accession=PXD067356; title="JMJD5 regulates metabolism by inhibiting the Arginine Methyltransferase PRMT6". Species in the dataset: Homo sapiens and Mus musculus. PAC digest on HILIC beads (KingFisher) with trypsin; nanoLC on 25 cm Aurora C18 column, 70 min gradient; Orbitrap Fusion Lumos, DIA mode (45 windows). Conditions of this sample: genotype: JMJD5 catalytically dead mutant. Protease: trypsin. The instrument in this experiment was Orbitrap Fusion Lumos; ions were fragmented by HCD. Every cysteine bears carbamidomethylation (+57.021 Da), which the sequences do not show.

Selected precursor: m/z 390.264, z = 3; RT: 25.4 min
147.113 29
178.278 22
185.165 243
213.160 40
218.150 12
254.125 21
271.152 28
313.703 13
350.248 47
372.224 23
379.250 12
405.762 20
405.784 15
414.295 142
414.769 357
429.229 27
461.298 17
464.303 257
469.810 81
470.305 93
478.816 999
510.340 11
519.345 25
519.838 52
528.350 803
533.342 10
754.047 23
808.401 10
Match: LVEGLK(+42.05)RLAK (0.85)
Chemical formula: C54H101N15O13
Theoretical neutral mass: 1167.7703 Da
Bonds covered: 5 of 9
Assigned peaks: 147.113: y1 | 185.165: a2 | 213.160: b2 | 218.150: y2 | 405.784: y7-NH3^2 | 414.295: y7^2 | 469.810: y8-H2O^2 | 470.305: y4-NH3 | 478.816: y8^2 | 519.345: y9-H2O^2 | 519.838: y9-NH3^2 | 528.350: y9^2